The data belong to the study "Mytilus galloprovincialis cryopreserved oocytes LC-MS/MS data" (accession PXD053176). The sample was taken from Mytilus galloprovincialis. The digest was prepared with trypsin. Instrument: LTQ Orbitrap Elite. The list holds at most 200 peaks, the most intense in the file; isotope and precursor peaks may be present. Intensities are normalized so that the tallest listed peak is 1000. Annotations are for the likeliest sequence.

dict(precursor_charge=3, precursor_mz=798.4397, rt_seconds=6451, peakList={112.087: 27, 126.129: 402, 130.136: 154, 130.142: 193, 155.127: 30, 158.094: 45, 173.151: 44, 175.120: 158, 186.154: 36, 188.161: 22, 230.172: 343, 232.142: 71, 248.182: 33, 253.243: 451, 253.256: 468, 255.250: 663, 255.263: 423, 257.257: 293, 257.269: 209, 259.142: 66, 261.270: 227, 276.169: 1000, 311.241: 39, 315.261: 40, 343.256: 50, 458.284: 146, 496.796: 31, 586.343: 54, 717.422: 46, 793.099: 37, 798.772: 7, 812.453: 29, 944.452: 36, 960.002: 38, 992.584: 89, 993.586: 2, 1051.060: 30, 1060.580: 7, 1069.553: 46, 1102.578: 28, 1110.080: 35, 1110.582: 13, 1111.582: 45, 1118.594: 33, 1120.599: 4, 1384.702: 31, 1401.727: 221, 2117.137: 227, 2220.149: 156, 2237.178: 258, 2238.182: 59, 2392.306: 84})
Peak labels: 175.120 is y1 +R, 276.169 is y2 +T, 992.584 is y6, 496.796 is y6++, 343.256 is b1 +(tmt)-L, 458.284 is b2 +D, 586.343 is b3 +Q, 1401.727 is b10, 158.094 is y1-NH3, 259.142 is y2-NH3, 960.002 is y14-NH3++, 812.453 is b5-NH3, 1069.553 is b7-NH3, 1384.702 is b10-NH3, 1051.060 is b14-NH3++, 315.261 is a1, 717.422 is internal DLK(tmt)M, 112.087 is immonium R-NH3, 230.172 is cleaved tag, 126.129 is tag reporter, 130.136 is tag reporter, 130.142 is tag reporter, 993.586 is y6 isotope
First choice: (tmt)-LDQSRQELSDLK(tmt)MDTR (fairly high)
Elemental formula: C94[13C]8H175N27[15N]2O34S | Calculated mass: 2392.2786 Da | Precursor error: +7.8 ppm | Intensity explained: 45% | Bond coverage: 6 of 15 | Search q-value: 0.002 | Measured neutral mass: 2392.297 Da